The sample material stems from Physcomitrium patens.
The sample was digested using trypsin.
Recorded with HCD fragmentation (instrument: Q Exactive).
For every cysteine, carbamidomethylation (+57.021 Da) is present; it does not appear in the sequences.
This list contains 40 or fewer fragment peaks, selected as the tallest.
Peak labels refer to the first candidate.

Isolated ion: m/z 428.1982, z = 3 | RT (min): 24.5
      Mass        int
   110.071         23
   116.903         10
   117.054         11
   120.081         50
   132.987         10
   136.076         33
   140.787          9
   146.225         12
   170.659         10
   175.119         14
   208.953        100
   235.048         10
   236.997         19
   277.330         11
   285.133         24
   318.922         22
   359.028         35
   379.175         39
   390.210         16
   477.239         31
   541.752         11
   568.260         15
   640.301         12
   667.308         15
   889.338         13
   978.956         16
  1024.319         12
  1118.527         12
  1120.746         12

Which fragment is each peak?
ion	m/z
H immonium	110.071
F immonium	120.081
Y immonium	136.076
y1	175.119
b2	285.133
y9+++	379.175
y3	390.210
y4	477.239
y9++	568.260
y5	640.301

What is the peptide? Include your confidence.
{"FHDKDYSSQR": "near certain"}